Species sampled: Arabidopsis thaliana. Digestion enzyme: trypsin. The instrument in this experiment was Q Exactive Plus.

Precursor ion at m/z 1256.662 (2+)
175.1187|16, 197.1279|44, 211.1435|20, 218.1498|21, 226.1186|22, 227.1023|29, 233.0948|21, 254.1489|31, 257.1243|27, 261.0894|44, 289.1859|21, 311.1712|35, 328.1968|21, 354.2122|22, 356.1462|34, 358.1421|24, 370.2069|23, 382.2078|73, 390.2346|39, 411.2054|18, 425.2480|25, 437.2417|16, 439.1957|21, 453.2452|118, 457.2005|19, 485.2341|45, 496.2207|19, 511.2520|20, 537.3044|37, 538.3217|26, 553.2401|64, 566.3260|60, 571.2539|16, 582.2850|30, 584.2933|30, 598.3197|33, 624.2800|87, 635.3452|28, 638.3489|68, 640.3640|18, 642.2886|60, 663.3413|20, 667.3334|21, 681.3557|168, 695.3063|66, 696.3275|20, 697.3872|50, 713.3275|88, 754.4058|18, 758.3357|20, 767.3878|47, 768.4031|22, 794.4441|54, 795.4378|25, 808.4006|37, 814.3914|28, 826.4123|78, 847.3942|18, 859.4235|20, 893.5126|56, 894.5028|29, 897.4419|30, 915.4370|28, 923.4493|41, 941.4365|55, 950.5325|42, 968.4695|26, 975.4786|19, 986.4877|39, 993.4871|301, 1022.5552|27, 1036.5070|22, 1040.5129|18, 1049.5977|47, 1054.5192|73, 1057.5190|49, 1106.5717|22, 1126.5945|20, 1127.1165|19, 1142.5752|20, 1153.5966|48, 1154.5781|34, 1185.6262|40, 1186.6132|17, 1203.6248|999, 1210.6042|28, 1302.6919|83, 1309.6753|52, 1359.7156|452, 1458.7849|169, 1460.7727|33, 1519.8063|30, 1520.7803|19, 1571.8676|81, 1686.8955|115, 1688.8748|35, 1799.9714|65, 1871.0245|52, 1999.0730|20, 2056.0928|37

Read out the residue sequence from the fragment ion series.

The precursor at m/z 1256.662 with charge 2+ has a neutral mass of 2511.309 Da.

y series (read from the C-terminus; start 19.018, water plus a proton):
y2 218.1498: +199.1320 = a mass that would fit A + K
y3 289.1859: +71.0361 = A
y4 390.2346: +101.0487 = T
y5 537.3044: +147.0698 = F
y6 638.3489: +101.0445 = T
y7 767.3878: +129.0389 = E
y9 993.4871: +226.0993 = a mass that would fit E + P
y10 1106.5717: +113.0846 = L/I
y11 1203.6248: +97.0531 = P
y12 1302.6919: +99.0671 = V
y13 1359.7156: +57.0237 = G
y14 1458.7849: +99.0693 = V
y15 1571.8676: +113.0827 = L/I
y16 1686.8955: +115.0279 = D
y17 1799.9714: +113.0759 = L/I
y18 1871.0245: +71.0531 = A
y? 1999.0730: +128.0485 = a mass that would fit Q, or A + G
y? 2056.0928: +57.0198 = G
Delta mass, final y ion to intact peptide (MH+): 456.22 = an unresolved gap

The b-ion series, read from the N-terminus, with a start of 1.007 (one proton):
b2 261.0894: +260.0821 = a mass that would fit E + M
b3 358.1421: +97.0527 = P
b? 571.2539: +213.1118 = a mass that would fit G + R, or N + V
b? 642.2886: +71.0347 = A
b? 713.3275: +71.0389 = A
b? 826.4123: +113.0848 = L/I
b? 941.4365: +115.0242 = D
b? 1054.5192: +113.0827 = L/I
b? 1153.5966: +99.0774 = V
b? 1210.6042: +57.0076 = G
b? 1309.6753: +99.0711 = V
b? 1519.8063: +210.1310 = a mass that would fit L/I + P

Between the cleavages of b 358.1421 and y 2056.0928, by the precursor mass: 99.09 = V
Between the cleavages of b 571.2539 and y 1999.0730, by the precursor mass: 57.00 = G

The steps fix <260.0821>PVGGAALDLVGVPL<226.0993>ETFTA<199.1320>, where a mass stands for residues that they leave open. Any L could be I.

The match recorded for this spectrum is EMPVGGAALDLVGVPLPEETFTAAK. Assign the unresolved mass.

Gap 260.0821 -> EM (260.083)
Gap 226.0993 -> PE (226.095)
Gap 199.1320 -> AK (199.132)
Total: 2511.293 Da calculated, 2511.309 Da from the precursor.

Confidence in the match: fairly confident
Ions assigned: 1203.62 y11, 1359.72 y13, 993.49 y9, 1458.78 y14, 453.25 internal PVGGAA, 1686.90 y16, 713.33 b8, 624.28 b7-H2O, 1302.69 y12, 1571.87 y15, 826.41 b9, 1054.52 b11, 382.21 internal PVGGA, 638.35 y6, 1799.97 y17, 553.24 b6-H2O, 642.29 b7, 941.44 b10, 1871.02 y18, 1309.68 b14, 1153.60 b12, 767.39 y7, 261.09 b2, 197.13 internal PV, 1185.63 y11-H2O, 390.23 y4, 808.40 b9-H2O, 537.30 y5, 2056.09 y21, 311.17 internal PVGG, 356.15 internal PEE, 254.15 internal PVG, 1519.81 b16, 227.10 internal PE, 1210.60 b13, 257.12 internal GGAA, 358.14 b3, 1106.57 y10, 1036.51 b11-H2O, 667.33 internal PLPEET, 218.15 y2, 439.20 b4-H2O, 289.19 y3, 233.09 a2, 211.14 internal PL, 1999.07 y20, 975.48 y9-H2O, 496.22 b5-H2O, 571.25 b6, 437.24 internal PLPE